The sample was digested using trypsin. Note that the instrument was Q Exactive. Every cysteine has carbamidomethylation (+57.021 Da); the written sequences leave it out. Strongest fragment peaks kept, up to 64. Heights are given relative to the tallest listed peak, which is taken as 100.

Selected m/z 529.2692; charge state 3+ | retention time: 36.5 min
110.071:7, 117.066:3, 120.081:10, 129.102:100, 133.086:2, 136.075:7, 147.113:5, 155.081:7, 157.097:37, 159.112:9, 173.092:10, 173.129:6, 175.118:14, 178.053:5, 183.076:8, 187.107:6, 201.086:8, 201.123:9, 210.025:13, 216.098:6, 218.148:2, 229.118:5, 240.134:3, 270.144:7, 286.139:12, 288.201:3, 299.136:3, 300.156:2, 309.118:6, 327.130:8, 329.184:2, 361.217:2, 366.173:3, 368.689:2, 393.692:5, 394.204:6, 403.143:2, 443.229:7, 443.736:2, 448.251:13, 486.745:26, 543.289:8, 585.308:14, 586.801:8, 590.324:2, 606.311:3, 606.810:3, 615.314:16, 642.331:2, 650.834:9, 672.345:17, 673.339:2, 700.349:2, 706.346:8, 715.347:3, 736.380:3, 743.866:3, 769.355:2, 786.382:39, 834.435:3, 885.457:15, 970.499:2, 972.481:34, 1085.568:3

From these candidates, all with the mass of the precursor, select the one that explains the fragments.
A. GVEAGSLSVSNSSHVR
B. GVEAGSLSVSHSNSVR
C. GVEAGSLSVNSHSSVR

Option C: GVEAGSLSVNSHSSVR.

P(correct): 99%
Identified fragments: 129.102: a2; 786.382: y7; 157.097: b2; 972.481: y9; 486.745: y9 2+; 672.345: y6; 615.314: y12 2+; 885.457: y8; 585.308: y5; 175.118: y1; 448.251: y4; 286.139: b3; 173.092: int(EA-CO); 201.123: int(SL); 650.834: y13 2+; 159.112: int(SV-CO); 586.801: y11 2+; 201.086: int(EA); 706.346: b15 2+; 543.289: y10 2+; 183.076: int(EA-H2O); 443.229: y8 2+; 110.071: Imm-H; 216.098: int(AGS); 187.107: int(SV); 173.129: int(SL-CO); 229.118: int(VE); 393.692: y7 2+; 606.810: y12-H2O 2+ iso1; 606.311: y12-H2O 2+; 715.347: y14 2+; 1085.568: y10; 769.355: y7-NH3; 329.184: int(AGSL); 300.156: int(VEA); 361.217: y3